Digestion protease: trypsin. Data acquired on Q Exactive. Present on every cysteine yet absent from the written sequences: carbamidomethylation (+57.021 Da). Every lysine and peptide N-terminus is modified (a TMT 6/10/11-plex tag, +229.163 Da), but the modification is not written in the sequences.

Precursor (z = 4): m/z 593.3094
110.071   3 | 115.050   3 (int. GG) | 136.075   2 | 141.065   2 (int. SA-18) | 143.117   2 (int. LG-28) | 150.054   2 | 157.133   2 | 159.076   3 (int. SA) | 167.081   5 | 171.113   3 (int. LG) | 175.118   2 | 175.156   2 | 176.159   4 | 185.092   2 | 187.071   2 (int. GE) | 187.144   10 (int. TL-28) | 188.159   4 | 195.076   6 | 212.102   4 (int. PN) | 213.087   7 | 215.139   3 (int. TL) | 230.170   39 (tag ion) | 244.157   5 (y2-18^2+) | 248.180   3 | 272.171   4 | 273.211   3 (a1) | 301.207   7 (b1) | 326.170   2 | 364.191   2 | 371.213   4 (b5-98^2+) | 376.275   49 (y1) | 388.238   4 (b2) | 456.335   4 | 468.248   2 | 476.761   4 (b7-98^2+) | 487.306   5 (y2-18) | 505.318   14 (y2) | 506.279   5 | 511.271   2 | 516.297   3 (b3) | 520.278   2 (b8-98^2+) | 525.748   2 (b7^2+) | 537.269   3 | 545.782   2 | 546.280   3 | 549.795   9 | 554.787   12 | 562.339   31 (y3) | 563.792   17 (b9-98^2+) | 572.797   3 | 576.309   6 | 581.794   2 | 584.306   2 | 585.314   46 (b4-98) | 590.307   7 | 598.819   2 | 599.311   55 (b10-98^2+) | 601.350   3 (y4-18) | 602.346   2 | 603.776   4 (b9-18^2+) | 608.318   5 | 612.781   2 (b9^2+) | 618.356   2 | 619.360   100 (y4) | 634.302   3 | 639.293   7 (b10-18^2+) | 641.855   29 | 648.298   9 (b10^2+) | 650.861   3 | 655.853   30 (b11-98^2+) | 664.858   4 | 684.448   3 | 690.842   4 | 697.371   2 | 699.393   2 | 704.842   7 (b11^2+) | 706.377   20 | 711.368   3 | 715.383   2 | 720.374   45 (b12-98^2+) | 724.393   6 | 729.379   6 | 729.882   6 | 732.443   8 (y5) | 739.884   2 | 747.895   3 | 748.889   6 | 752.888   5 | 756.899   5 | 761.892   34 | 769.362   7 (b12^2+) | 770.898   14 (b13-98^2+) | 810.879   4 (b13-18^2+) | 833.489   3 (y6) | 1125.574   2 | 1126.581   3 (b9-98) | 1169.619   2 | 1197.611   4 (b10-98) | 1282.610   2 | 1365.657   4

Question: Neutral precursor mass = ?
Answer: 2369.208 Da [(m/z − 1.00728) × 4].

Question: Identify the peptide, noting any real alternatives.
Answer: ASQS[Phospho]RPNSSALETLGGEK (confidence 99%)

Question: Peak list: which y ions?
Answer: y1, y2, y3, y4, y5 and y6.

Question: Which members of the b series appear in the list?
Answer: b1, b2, b3, b7, b9, b10, b11 and b12.

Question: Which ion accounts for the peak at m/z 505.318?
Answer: m/z 505.318 represents y2, namely the last 2 residues (EK), charge 1+.

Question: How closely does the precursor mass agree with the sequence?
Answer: That is an error of +3.8 ppm, since the calculated m/z is 593.3071.